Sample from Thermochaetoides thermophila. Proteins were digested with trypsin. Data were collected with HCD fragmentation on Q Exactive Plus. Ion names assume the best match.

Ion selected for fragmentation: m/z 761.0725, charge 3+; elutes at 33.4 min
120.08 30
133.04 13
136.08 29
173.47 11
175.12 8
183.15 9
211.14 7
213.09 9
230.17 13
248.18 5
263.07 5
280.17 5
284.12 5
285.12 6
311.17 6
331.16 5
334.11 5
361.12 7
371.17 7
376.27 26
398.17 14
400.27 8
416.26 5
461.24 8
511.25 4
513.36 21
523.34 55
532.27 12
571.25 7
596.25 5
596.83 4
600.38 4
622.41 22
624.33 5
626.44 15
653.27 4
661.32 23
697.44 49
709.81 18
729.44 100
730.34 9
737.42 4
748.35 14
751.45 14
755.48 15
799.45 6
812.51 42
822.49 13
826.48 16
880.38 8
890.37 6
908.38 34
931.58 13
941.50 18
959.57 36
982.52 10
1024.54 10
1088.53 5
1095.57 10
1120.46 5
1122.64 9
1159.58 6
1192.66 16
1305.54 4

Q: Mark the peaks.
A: 120.08: imm. F | 136.08: imm. Y | 175.12: y1 | 230.17: intact tag | 334.11: int. AM(ox)D | 400.27: b2 | 416.26: y3 | 513.36: b3 | 600.38: y5 | 626.44: b4 | 697.44: y6 | 755.48: b5 | 812.51: b6 | 826.48: y7 | 931.58: a7 | 941.50: y8 | 959.57: b7 | 1024.54: y9-CH4SO | 1088.53: y9 | 1095.57: y10-CH4SO | 1122.64: b8 | 1159.58: y10

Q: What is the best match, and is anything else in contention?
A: (tmt)-GLILEGFYAM(ox)DEPALQIR
Confidence: 0.99

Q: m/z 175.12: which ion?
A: Ion y1 is the peak at m/z 175.12: the last residue (R), charge 1+.

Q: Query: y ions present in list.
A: y1, y3, y5, y6, y7, y8, y9 and y10.

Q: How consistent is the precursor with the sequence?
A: Since the calculated m/z is 761.0748, the error works out to -3.1 ppm.